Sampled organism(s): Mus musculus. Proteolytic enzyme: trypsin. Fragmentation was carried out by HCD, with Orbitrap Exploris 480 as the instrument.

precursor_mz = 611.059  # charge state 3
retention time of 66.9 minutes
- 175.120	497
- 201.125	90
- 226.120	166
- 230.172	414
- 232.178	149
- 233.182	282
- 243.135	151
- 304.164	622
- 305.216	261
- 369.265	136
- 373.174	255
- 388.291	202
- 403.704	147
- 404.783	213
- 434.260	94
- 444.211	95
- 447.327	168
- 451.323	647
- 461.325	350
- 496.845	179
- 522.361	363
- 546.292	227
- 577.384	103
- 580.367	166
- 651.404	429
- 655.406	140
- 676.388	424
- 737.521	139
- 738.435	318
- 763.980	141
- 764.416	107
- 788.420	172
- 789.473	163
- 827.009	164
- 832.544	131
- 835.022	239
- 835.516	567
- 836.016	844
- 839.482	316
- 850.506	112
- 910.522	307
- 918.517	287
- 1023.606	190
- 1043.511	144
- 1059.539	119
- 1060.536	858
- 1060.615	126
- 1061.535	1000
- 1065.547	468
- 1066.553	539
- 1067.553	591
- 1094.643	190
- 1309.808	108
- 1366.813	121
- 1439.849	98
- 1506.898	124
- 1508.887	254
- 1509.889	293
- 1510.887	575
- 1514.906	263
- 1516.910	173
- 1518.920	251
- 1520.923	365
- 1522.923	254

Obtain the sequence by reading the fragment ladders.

The precursor, m/z 611.059 with charge state 3+, has neutral mass 1830.155 Da.

With water plus a proton (19.018) as the starting point, the y ladder from the C-terminus reads:
y1 451.323: +432.305 = K(+304.21)
y2 522.361: +71.038 = A
y3 651.404: +129.043 = E
y4 738.435: +87.031 = S
y5 839.482: +101.047 = T
y6 910.522: +71.040 = A
y7 1023.606: +113.084 = L/I
y8 1094.643: +71.037 = A
From the end of the y ladder to the whole peptide (MH+): 736.52 = K(+304.21) with the terminal +304.21

With a proton (1.007) as the starting point, the b ladder from the N-terminus reads:
b1 737.521: +736.514 = K(+304.21) with the terminal +304.21
b? 1309.808: +572.287 = a gap, not read here
Step from the final b ion to the whole peptide (MH+ - H2O): 503.34 = tentatively A + K(+304.21), order unknown

Record: peptide [TMTpro]-K[TMTpro]ALATSEAK[TMTpro], matched; mass 1830.140 Da, calculated. The ladders do not distinguish L from I.

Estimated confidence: 0.99
Peaks accounted for: y1 (451.323), y3 (651.404), y2 (522.361), b3(2+) (461.325), y4 (738.435), y5 (839.482), y6 (910.522), intact tag (305.216), b2(2+) (404.783), y7 (1023.606), y8 (1094.643), b4(2+) (496.845), b7(2+) (655.406), b1 (737.521), b1(2+) (369.265), b7 (1309.808)